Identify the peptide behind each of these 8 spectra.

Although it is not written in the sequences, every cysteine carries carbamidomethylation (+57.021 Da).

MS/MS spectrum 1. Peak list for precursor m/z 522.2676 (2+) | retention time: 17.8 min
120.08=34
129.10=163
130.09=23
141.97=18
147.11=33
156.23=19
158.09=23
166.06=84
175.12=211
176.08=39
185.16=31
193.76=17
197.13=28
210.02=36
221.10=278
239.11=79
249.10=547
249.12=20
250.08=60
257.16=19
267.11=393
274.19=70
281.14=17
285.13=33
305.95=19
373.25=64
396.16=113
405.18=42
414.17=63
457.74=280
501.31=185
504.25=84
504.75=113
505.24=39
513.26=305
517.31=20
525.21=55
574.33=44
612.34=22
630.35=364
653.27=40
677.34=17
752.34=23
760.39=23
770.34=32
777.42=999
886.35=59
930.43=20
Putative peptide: EHFEQVVR, confident
Chemical formula: C46H70N14O14; Order not shown by the fragments: none
Labelled peaks:
* 120.08 = imm F
* 158.09 = y1-NH3
* 175.12 = y1
* 239.11 = a2
* 249.10 = b2-H2O
* 257.16 = y2-NH3
* 267.11 = b2
* 274.19 = y2
* 285.13 = int. HF
* 373.25 = y3
* 396.16 = b3-H2O
* 414.17 = b3
* 457.74 = y7^2
* 501.31 = y4
* 513.26 = p-H2O^2
* 525.21 = b4-H2O
* 612.34 = y5-H2O
* 630.35 = y5
* 653.27 = b5-H2O
* 752.34 = b6-H2O
* 760.39 = y6-NH3
* 770.34 = b6
* 777.42 = y6

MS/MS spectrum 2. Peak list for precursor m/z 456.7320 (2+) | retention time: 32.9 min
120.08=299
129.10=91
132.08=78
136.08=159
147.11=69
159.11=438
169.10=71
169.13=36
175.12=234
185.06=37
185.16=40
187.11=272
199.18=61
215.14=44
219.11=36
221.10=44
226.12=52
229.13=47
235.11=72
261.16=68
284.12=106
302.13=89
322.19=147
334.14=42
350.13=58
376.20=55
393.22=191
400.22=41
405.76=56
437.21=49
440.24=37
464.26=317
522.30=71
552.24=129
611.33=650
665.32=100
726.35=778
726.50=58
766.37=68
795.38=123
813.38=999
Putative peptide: VSDFAFAR, confident
Chemical formula: C42H61N11O12; From protein: Apoptosis-linked gene 2-interacting protein X 1 (alx-1, P34552); Position in protein: 697-704; Order not shown by the fragments: F6-A7
Labelled peaks:
* 120.08 = imm F
* 159.11 = a2
* 169.10 = b2-H2O
* 175.12 = y1
* 187.11 = b2
* 219.11 = int. FA
* 229.13 = y2-NH3
* 284.12 = b3-H2O
* 302.13 = b3
* 334.14 = int. DFA
* 350.13 = int. SDF
* 376.20 = y3-NH3
* 393.22 = y3
* 464.26 = y4
* 611.33 = y5
* 726.35 = y6
* 795.38 = y7-H2O
* 813.38 = y7

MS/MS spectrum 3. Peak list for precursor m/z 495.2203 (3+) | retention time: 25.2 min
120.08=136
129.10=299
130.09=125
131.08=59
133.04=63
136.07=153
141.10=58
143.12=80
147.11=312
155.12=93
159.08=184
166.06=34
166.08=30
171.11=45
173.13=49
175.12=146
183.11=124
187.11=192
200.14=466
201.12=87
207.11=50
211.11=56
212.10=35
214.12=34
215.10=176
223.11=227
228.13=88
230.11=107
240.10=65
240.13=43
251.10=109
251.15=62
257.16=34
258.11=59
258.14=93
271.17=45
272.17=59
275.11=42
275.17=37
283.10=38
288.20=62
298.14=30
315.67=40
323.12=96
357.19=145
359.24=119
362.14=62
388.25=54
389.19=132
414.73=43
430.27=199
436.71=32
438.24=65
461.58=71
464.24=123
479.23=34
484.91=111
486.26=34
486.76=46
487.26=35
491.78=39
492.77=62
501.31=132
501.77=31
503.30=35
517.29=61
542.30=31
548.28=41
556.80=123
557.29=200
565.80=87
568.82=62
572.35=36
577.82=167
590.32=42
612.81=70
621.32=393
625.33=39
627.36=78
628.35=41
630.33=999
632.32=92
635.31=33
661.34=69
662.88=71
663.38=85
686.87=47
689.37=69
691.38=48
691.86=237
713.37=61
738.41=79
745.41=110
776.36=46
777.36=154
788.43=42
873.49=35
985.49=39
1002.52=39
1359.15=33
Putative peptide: SYVNDEDCAAAIR, probable
Chemical formula: C60H94N18O24S; From protein: DNA replication licensing factor MCM2 (mcm-2, Q9XXI9); Position in protein: 758-770; Order not shown by the fragments: S1-Y2, V3-D7
Labelled peaks:
* 133.04 = imm C(cam)
* 136.07 = imm Y
* 175.12 = y1
* 223.11 = a2
* 251.10 = b2
* 271.17 = y2-NH3
* 288.20 = y2
* 359.24 = y3
* 430.27 = y4
* 501.31 = y5
* 661.34 = y6

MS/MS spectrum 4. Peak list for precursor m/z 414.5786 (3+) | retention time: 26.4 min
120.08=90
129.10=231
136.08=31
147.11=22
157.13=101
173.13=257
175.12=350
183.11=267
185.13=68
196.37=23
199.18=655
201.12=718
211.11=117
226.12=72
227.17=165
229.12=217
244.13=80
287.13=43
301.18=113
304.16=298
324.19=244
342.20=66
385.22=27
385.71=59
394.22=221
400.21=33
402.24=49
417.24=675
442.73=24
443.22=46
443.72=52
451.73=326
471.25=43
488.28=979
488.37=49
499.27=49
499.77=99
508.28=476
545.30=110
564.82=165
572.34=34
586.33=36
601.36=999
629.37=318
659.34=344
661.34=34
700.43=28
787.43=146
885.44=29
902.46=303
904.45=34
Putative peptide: LLIDKNQIER, confident
Chemical formula: C54H96N16O17; From protein: Serine/threonine-protein kinase tousled-like 1 (tlk-1, P34314); Position in protein: 466-475; Order not shown by the fragments: none
Labelled peaks:
* 175.12 = y1
* 199.18 = a2
* 201.12 = int. ID-CO
* 227.17 = b2
* 229.12 = int. ID
* 244.13 = int. DK
* 287.13 = y2-NH3
* 304.16 = y2
* 342.20 = int. LID
* 385.22 = y6-H2O^2
* 385.71 = y6-NH3^2
* 394.22 = y6^2
* 400.21 = y3-NH3
* 417.24 = y3
* 442.73 = y7-H2O^2
* 443.22 = y7-NH3^2
* 451.73 = y7^2
* 471.25 = int. IDKN
* 499.27 = y8-H2O^2
* 499.77 = y8-NH3^2
* 508.28 = y8^2
* 545.30 = y4
* 564.82 = y9^2
* 659.34 = y5
* 787.43 = y6
* 885.44 = y7-NH3
* 902.46 = y7

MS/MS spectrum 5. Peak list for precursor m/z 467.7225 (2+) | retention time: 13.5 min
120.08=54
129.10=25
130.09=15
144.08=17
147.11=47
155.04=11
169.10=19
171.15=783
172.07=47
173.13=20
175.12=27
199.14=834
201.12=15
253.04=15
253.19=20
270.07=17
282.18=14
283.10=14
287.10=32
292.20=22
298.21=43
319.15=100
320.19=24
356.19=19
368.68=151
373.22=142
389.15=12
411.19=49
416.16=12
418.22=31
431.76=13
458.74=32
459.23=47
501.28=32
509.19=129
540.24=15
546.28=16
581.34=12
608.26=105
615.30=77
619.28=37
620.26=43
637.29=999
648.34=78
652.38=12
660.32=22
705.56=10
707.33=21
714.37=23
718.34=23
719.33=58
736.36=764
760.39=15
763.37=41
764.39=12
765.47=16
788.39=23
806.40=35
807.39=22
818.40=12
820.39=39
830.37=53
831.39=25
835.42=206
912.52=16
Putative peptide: NGDFQPTR, probable
Chemical formula: C39H59N13O14; From protein: 26S proteasome non-ATPase regulatory subunit 4 (rpn-10, O61742); Position in protein: 18-25; Order not shown by the fragments: P6-T7
Labelled peaks:
* 120.08 = imm F
* 144.08 = a2
* 155.04 = b2-NH3
* 172.07 = b2
* 175.12 = y1
* 270.07 = b3-NH3
* 287.10 = b3
* 356.19 = y3-NH3
* 373.22 = y3
* 416.16 = b4-H2O
* 501.28 = y4
* 648.34 = y5
* 763.37 = y6
* 820.39 = y7

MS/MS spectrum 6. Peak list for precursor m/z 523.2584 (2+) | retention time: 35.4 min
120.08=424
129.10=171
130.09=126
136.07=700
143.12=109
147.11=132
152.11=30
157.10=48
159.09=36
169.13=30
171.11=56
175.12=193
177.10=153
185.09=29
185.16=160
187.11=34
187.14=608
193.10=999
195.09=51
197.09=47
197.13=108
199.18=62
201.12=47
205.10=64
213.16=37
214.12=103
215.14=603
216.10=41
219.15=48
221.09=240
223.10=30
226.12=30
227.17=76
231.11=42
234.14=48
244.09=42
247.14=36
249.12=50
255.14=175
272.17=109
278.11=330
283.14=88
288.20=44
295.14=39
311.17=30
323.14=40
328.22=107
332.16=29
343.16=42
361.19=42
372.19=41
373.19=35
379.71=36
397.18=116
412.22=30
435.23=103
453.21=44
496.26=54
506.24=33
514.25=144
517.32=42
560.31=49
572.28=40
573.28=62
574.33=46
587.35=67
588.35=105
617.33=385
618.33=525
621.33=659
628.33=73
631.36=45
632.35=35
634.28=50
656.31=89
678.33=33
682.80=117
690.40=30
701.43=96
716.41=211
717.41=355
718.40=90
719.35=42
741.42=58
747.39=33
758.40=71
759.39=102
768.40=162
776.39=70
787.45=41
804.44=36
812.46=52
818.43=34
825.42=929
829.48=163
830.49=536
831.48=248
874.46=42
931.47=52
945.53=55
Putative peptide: GYGFVSYPR, confident
Chemical formula: C50H68N12O13; From protein: RRM domain-containing protein (tiar-2, Q9U2F5); Position in protein: 174-182; Order not shown by the fragments: G1-Y2, V5-S6
Labelled peaks:
* 120.08 = imm F
* 136.07 = imm Y
* 175.12 = y1
* 193.10 = a2
* 221.09 = b2
* 255.14 = y2-NH3
* 272.17 = y2
* 278.11 = b3
* 311.17 = y5^2
* 435.23 = y3
* 506.24 = b5-H2O
* 514.25 = p-H2O^2
* 621.33 = y5
* 768.40 = y6
* 825.42 = y7

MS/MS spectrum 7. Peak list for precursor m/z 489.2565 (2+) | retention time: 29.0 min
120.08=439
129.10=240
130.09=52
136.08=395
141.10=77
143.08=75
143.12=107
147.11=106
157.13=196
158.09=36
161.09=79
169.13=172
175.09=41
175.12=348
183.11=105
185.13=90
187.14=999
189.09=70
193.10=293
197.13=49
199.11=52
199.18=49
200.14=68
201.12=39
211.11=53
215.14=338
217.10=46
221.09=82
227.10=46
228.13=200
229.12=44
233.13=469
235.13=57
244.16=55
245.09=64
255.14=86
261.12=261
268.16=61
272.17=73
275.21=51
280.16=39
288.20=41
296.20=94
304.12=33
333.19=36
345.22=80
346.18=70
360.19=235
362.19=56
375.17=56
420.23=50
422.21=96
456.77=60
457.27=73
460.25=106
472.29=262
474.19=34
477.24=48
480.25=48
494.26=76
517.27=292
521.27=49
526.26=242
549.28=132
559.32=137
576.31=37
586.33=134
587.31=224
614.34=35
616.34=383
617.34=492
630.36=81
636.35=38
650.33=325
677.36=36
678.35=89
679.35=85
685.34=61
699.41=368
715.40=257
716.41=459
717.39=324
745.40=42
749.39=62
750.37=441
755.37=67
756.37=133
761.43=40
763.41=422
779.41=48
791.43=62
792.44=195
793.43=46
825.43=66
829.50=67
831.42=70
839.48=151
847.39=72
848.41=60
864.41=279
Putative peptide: INYDSLPR, confident
Chemical formula: C43H68N12O14; From protein: Structural maintenance of chromosomes protein 1 (him-1, O01789); Position in protein: 1001-1008; Order not shown by the fragments: S5-L6
Labelled peaks:
* 136.08 = imm Y
* 158.09 = y1-NH3
* 175.12 = y1
* 200.14 = a2
* 211.11 = b2-NH3
* 228.13 = b2
* 255.14 = y2-NH3
* 272.17 = y2
* 472.29 = y4
* 480.25 = p-H2O^2
* 587.31 = y5
* 750.37 = y6
* 847.39 = y7-NH3
* 864.41 = y7

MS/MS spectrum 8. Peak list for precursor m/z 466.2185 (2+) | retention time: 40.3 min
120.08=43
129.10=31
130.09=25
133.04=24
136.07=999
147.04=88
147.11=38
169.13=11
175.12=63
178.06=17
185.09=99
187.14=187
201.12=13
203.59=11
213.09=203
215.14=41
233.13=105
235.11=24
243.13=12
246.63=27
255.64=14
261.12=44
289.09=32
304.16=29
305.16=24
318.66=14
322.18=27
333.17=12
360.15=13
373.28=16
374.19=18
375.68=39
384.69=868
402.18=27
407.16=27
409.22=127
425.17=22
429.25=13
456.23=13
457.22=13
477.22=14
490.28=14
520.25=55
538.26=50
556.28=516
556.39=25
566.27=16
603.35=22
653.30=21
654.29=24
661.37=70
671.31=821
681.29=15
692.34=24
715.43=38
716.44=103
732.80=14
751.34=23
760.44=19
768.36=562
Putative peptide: YPDFSFR, confident
Chemical formula: C45H58N10O12; Order not shown by the fragments: none
Labelled peaks:
* 120.08 = imm F
* 136.07 = imm Y
* 175.12 = y1
* 185.09 = int. PD-CO
* 213.09 = int. PD
* 233.13 = a2
* 235.11 = int. FS
* 261.12 = b2
* 305.16 = y2-NH3
* 322.18 = y2
* 360.15 = int. PDF
* 375.68 = y6-H2O^2
* 384.69 = y6^2
* 409.22 = y3
* 556.28 = y4
* 653.30 = y5-H2O
* 654.29 = y5-NH3
* 671.31 = y5
* 751.34 = y6-NH3
* 768.36 = y6

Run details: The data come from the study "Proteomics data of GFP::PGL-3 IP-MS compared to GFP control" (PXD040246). The sample was sourced from Caenorhabditis elegans. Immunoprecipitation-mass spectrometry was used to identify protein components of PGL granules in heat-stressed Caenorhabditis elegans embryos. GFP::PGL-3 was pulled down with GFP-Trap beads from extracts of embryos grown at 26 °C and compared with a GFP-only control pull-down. Sample conditions: material: embryos; treatment: heat stress (26 °C); extract: GFP-Trap immunoprecipitation. The enzyme used for digestion was trypsin. The instrument was Orbitrap Exploris 480, and the fragmentation method was HCD.